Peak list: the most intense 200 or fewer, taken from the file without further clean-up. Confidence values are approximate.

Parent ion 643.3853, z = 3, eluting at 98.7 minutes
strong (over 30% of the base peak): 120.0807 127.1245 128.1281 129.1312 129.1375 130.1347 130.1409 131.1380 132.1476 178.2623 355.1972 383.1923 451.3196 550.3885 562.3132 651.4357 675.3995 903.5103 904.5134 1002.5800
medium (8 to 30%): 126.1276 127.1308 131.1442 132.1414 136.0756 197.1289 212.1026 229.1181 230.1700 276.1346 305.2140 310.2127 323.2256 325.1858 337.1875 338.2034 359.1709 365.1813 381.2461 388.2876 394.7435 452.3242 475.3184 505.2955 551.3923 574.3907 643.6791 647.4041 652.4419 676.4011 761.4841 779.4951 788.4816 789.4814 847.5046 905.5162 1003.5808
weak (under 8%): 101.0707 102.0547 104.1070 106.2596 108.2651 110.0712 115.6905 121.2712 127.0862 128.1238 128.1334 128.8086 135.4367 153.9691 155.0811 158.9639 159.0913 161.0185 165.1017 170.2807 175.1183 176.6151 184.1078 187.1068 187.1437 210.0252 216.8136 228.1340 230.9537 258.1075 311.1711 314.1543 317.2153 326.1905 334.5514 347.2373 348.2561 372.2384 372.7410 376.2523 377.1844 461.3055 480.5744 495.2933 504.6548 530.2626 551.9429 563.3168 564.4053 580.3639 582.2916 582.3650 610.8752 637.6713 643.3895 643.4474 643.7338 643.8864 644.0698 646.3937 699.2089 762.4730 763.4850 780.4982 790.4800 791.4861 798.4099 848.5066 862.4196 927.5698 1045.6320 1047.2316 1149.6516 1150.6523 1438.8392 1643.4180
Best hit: (tmtpro)-AEGILDVFQTVK(tmtpro), 99%
Mods: a TMTpro tag on the N-terminus and a TMTpro tag on K12
Formula: C76[13C]14H148N16[15N]4O25
Bonds covered: 11 of 11
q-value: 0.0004
Organism: Mus musculus
Observed mass: 1927.134 Da
Residues the ladder does not order: none
Interpreted peaks:
| m/z | ion |
|---|---|
| 451.32 | y1 |
| 550.39 | y2 |
| 651.44 | y3 |
| 779.50 | y4 |
| 376.25 | b1 |
| 505.30 | b2 |
| 562.31 | b3 |
| 675.40 | b4 |
| 788.48 | b5 |
| 903.51 | b6 |
| 1002.58 | b7 |
| 1149.65 | b8 |
| 317.22 | y3-H2O²⁺ |
| 761.48 | y4-H2O |
| 762.47 | y4-NH3 |
| 381.25 | y4-H2O²⁺ |
| 348.26 | a1 |
| 647.40 | a4 |
| 229.12 | LD internal |
| 276.13 | FQ internal |
| 359.17 | FQT-H2O internal |
| 377.18 | FQT internal |
| 101.07 | imm. Q |
| 102.05 | imm. E |
| 120.08 | imm. F |
| 305.21 | whole tag |
| 126.13 | reporter ion |
| 127.12 | reporter ion |
| 127.13 | reporter ion |
| 128.12 | reporter ion |
| 128.13 | reporter ion |
| 128.13 | reporter ion |
| 129.13 | reporter ion |
| 129.14 | reporter ion |
| 130.13 | reporter ion |
| 130.14 | reporter ion |
| 131.14 | reporter ion |
| 131.14 | reporter ion |
| 132.14 | reporter ion |
| 132.15 | reporter ion |
| 452.32 | y1 iso1 |
| 551.39 | y2 iso1 |
| 563.32 | b3 iso1 |
| 652.44 | y3 iso1 |
| 676.40 | b4 iso1 |
| 780.50 | y4 iso1 |
| 789.48 | b5 iso1 |
| 790.48 | b5 iso2 |
| 904.51 | b6 iso1 |
| 905.52 | b6 iso2 |
| 1003.58 | b7 iso1 |
| 1150.65 | b8 iso1 |

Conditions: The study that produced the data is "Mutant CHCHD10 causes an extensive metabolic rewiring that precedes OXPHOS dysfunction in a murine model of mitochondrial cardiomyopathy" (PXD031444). Sample source (organism): Mus musculus. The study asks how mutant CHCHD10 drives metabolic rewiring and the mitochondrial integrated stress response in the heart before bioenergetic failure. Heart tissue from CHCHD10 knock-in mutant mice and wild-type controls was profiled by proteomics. Sample conditions: material: heart. Digestion of the proteins employed trypsin. The measurements used Orbitrap Fusion Lumos as the mass spectrometer and HCD for fragmentation.